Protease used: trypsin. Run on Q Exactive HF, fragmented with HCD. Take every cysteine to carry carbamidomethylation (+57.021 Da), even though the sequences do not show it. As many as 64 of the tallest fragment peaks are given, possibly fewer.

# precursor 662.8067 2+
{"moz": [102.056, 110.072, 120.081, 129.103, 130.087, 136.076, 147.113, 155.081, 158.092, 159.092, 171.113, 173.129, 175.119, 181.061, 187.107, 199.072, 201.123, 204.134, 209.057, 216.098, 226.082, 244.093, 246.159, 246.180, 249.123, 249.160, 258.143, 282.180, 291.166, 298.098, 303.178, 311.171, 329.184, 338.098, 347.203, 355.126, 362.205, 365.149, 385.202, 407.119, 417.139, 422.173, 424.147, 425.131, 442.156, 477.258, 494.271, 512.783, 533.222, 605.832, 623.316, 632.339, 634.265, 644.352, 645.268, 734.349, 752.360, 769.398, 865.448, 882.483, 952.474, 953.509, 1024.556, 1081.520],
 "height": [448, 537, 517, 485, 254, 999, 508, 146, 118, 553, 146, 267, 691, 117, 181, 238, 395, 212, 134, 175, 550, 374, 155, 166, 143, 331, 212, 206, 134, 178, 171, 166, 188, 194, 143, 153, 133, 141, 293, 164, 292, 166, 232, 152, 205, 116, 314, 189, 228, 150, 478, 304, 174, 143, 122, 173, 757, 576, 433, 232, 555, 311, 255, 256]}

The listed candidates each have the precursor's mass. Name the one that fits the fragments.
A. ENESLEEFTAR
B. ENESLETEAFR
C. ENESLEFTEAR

ENESLEEFTAR, labeled A. The b and y ion matches total 10 for A, 7 for B and 8 for C.

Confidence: high
Labelled peaks:
175.119 → y1
246.159 → y2
347.203 → y3
494.271 → y4
623.316 → y5
752.360 → y6
865.448 → y7
952.474 → y8
1081.520 → y9
244.093 → b2
158.092 → y1-NH3
734.349 → y6-H2O
226.082 → b2-H2O
355.126 → b3-H2O
442.156 → b4-H2O
102.056 → a1
216.098 → a2
120.081 → imm. F
Apparently also in the isolation window: ISVAALHVTEGAR [z=2] - b2 201.123, y3 303.178, y6 632.339, y7 769.398, y8 882.483, y10 1024.556